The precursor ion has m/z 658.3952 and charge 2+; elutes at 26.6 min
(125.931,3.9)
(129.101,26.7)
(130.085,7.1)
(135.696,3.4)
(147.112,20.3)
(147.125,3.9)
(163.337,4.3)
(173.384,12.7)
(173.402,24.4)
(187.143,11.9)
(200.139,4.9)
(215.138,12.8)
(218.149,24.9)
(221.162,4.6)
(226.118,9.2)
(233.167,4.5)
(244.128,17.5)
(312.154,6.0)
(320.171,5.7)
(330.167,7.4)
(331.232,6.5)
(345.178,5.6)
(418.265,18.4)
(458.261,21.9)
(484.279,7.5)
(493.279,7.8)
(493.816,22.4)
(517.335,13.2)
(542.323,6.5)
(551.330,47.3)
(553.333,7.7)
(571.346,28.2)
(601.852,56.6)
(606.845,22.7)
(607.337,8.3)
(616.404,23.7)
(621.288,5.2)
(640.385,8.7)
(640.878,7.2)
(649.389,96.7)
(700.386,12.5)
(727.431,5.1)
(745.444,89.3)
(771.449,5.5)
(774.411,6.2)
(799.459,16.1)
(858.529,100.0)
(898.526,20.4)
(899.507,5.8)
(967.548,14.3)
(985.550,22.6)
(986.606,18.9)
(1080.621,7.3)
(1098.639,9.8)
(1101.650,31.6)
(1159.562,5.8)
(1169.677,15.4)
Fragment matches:
147.112: y1
218.149: y2
331.232: y3
418.265: y4
517.335: y5
616.404: y6
745.444: y7
858.529: y8
493.816: y9^2+
1101.650: y10
551.330: y10^2+
601.852: y11^2+
215.138: b2
330.167: b3
458.261: b4
571.346: b5
700.386: b6
799.459: b7
898.526: b8
985.550: b9
493.279: b9^2+
1098.639: b10
1169.677: b11
129.101: y1-H2O
130.085: y1-NH3
200.139: y2-H2O
727.431: y7-H2O
542.323: y10-H2O^2+
312.154: b3-H2O
553.333: b5-H2O
967.548: b9-H2O
484.279: b9-H2O^2+
1080.621: b10-H2O
187.143: a2
649.389: p-H2O^2+
244.128: int DK
345.178: int TDK
Proposed sequence: LTDKIEVVSIAK (confident, 99%)
Modified residues: none
Elemental formula: C59H106N14O19
Theoretical neutral mass: 1314.7759 Da
Explained intensity: 83%
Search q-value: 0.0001
Protein match: Ribose-phosphate pyrophosphokinase (prs, A0A0D8FVT9)
Observed mass: 1314.776 Da

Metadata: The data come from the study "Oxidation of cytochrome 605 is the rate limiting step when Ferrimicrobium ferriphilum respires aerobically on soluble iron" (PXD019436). Taxonomy: Ferrimicrobium acidiphilum DSM 19497. Conditions of this sample: run type: fraction series; strain: DSM 19497; material: cells; fraction: basic reverse phase fraction 10. The digest was prepared with trypsin. The instrument was Orbitrap Fusion, and the fragmentation method was HCD.